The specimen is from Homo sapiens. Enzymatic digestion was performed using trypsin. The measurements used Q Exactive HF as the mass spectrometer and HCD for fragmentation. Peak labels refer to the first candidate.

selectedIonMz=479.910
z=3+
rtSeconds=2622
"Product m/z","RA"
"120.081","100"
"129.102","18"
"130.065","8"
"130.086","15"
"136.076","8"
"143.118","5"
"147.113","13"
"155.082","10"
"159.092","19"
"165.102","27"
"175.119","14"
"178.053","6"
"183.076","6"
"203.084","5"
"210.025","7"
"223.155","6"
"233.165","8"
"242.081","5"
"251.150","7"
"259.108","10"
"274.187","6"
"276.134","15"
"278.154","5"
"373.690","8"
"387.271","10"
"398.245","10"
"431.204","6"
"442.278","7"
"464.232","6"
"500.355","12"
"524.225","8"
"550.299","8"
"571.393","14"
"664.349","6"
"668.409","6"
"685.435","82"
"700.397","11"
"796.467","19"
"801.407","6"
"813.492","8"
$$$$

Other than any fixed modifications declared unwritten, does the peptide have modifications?
Yes. Reportable: cyclisation to pyroglutamate on the N-terminus.

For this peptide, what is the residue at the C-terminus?
It is lysine (K).

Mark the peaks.
immonium F (120.081), y1-H2O (129.102), y1-NH3 (130.086), y1 (147.113), a2 (155.082), immonium W (159.092), b2 (183.076), y2 (278.154), b8 2+ (431.204), y3 (464.232), b5 (524.225), y5 (664.349), y6 (801.407)

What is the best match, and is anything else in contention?
[-17.0265]-QAGFHIHSLWMK (very strong)
Probable co-eluting peptide: FQNALLVR (2+), giving y1 (175.119), y2 (274.187), b2 (276.134), y3 (387.271), y4 (500.355), y5 (571.393), y6 (685.435), y7 (813.492)